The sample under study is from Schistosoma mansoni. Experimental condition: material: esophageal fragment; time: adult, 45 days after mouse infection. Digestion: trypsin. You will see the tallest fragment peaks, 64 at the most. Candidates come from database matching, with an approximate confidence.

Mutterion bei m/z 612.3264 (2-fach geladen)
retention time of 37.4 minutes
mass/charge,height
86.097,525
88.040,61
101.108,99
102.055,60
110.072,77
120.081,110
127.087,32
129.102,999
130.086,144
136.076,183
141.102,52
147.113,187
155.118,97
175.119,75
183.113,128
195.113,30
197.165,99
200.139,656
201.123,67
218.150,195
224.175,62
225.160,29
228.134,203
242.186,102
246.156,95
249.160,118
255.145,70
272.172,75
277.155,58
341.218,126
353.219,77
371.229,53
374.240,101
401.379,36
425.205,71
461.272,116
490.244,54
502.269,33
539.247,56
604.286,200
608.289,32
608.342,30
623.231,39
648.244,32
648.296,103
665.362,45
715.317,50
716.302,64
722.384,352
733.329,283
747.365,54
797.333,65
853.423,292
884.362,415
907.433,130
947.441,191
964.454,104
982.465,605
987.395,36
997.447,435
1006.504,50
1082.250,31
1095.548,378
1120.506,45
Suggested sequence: KLEMGGFSGVAK
P(correct): 99%
Next best: -
Modifications: none
Formula: C54H90N14O16S
Precursor mass error: +0.2 ppm
Backbone bonds with an ion: 11 of 11
From protein: Putative tropomodulin (G4VJX4)
Location: 162-173
Species: Schistosoma mansoni
Measured neutral mass: 1222.638 Da
Stretches of unproven order: none
Peak identities:
* 86.097 = immonium L/I
* 101.108 = a1
* 102.055 = immonium E
* 120.081 = immonium F
* 129.102 = y1-H2O
* 130.086 = y1-NH3
* 147.113 = y1
* 200.139 = y2-H2O
* 201.123 = y2-NH3
* 218.150 = y2
* 224.175 = b2-H2O
* 225.160 = b2-NH3
* 228.134 = internal-GVA
* 242.186 = b2
* 353.219 = b3-H2O
* 371.229 = b3
* 374.240 = y4
* 461.272 = y5
* 502.269 = b4
* 608.342 = y6
* 665.362 = y7
* 722.384 = y8
* 853.423 = y9
* 907.433 = b9
* 964.454 = y10-H2O
* 982.465 = y10
* 1006.504 = b10
* 1095.548 = y11